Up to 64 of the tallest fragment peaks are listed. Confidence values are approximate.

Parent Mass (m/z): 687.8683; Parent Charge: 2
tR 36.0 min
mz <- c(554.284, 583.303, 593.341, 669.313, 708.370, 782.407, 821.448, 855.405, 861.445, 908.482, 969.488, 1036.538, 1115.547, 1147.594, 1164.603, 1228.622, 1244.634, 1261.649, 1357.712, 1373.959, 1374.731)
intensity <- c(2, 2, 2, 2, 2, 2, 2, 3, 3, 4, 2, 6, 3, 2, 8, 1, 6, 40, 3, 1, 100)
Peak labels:
* 593.341 = y4
* 708.370 = y5 +D
* 821.448 = y6 +L
* 908.482 = y7 +S
* 1036.538 = y8 +Q
* 1164.603 = y9 +Q
* 1261.649 = y10 +P
* 554.284 = b5
* 782.407 = b7 +LD
* 1115.547 = b9 +WF
* 1228.622 = b10 +I
* 1244.634 = y10-NH3
* 1374.731 = precursor
* 669.313 = int PQQSLD
Ranking: {"LPQQSLDWFIK": 0.99}
Molecular formula: C66H99N15O17
Explained intensity: 91%
Cleavages seen: 9 of 10
From protein: Farnesyl pyrophosphate synthase (PDIGIT_LOCUS2705, A0A9W4U4E1)
Position in protein: 30-40
Taxon: Periconia digitata
Precursor neutral mass: 1373.722 Da

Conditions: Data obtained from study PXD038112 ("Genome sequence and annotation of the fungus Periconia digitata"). The specimen is from Periconia digitata. The sample: strain: Y3 (CNCM I-4278); material: mycelium. Protease for the digest: trypsin. Mass spectrometer used: timsTOF Pro.